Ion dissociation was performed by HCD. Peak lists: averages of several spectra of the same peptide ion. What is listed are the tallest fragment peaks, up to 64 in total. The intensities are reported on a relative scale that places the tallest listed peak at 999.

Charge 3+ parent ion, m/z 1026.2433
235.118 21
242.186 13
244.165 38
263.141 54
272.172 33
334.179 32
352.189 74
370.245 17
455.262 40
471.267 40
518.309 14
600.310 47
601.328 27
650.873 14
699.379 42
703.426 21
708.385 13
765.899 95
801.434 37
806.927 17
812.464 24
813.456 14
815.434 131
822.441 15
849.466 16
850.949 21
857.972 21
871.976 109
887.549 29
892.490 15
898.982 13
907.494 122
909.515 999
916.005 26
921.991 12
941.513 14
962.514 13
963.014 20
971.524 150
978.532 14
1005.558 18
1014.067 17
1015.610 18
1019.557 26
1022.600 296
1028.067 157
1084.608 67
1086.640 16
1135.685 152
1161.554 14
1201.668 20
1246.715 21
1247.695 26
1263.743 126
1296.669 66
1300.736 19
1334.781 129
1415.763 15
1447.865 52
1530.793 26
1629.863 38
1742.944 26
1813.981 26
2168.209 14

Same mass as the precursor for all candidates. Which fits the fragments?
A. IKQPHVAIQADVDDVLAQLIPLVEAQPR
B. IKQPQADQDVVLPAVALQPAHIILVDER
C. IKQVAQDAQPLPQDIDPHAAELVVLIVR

A, that is, IKQPHVAIQADVDDVLAQLIPLVEAQPR.

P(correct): 99%
Peak annotations:
PH internal 235.118
b2 242.186
y2 272.172
b3 370.245
y8^2 455.262
y4 471.267
PHVAI internal 518.309
y5 600.310
b12^2 650.873
y6 699.379
b6 703.426
b13^2 708.385
b14^2 765.899
b15-NH3^2 806.927
y7 812.464
y7 M+1 813.456
b15^2 815.434
b16^2 871.976
b8 887.549
y8-NH3 892.490
b17-NH3^2 898.982
b17^2 907.494
y8 909.515
b18-H2O^2 962.514
b18-NH3^2 963.014
b18^2 971.524
b9 1015.610
b19-NH3^2 1019.557
y9 1022.600
b19^2 1028.067
b20^2 1084.608
b10 1086.640
y10 1135.685
b11 1201.668
y11-NH3 1246.715
y11 1263.743
b12 1300.736
y12 1334.781
b13 1415.763
y13 1447.865
b14 1530.793
b15 1629.863
b16 1742.944
b17 1813.981
b20 2168.209